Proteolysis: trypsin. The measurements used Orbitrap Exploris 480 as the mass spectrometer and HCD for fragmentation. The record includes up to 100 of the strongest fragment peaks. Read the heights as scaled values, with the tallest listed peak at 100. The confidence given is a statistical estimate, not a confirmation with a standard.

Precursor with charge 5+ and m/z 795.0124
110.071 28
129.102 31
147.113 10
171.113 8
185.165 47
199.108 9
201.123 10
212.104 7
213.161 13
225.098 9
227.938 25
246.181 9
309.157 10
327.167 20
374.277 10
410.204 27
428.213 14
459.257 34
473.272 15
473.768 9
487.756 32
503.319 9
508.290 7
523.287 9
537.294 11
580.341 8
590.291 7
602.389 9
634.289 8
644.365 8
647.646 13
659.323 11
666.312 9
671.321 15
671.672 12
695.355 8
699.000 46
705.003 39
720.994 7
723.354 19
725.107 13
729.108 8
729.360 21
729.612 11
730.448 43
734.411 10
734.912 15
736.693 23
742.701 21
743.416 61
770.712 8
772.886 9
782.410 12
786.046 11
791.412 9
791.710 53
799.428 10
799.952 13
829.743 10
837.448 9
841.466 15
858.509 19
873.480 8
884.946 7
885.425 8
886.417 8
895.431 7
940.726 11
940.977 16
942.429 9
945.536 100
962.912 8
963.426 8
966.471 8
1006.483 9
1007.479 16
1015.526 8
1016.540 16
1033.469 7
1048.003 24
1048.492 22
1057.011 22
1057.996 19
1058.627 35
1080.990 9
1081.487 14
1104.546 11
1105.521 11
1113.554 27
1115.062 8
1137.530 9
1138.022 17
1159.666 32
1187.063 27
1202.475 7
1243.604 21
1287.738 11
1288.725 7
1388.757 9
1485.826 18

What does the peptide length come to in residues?
Number of residues: 38.

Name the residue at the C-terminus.
Lysine, K.

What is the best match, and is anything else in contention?
VISHAISEHVEDAGVHSGDATLM(ox)LPTQTISQGAVEKVK (0.99)

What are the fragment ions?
{"945.536": "y9", "743.416": "y14++", "791.710": "b23+++", "185.165": "a2", "730.448": "y7", "705.003": "b21+++", "1058.627": "y10", "1159.666": "y11", "487.756": "b9++", "129.102": "y1-H2O", "110.071": "Imm-H", "1187.063": "b23++", "1113.554": "b22++", "1048.003": "b21-H2O++", "1057.011": "b21++", "742.701": "b22+++", "1243.604": "b24++", "327.167": "int. PTQ", "723.354": "b14++", "858.509": "y8", "1485.826": "y14", "473.272": "y9++", "671.321": "b20+++", "734.912": "y14-NH3++", "841.466": "y8-NH3", "428.213": "int. PTQT", "799.952": "y15++", "647.646": "b19+++", "213.161": "b2", "1287.738": "y12", "659.323": "b12++", "1104.546": "b22-H2O++", "537.294": "b10++", "309.157": "int. PTQ-H2O", "201.123": "int. IS", "734.411": "y14-H2O++", "374.277": "y3", "147.113": "y1", "199.108": "int. PT", "503.319": "y4", "837.448": "b8", "791.412": "parent-H2O^5", "1388.757": "y13", "772.886": "b15++", "225.098": "int. SH", "602.389": "y5", "246.181": "y2", "1006.483": "b20++", "644.365": "y12++", "171.113": "int. AV", "873.480": "y16++", "580.341": "y11++", "895.431": "b26+++", "508.290": "b5", "590.291": "b17+++", "884.946": "b17++"}

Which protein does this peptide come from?
Carbamoyl-phosphate synthase [ammonia], mitochondrial (CPS1, A0A0P6J923, Heterocephalus glaber), residues 1188 to 1225 (shared; other genes: 1).

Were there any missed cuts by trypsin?
Count: 1. Location: after K36.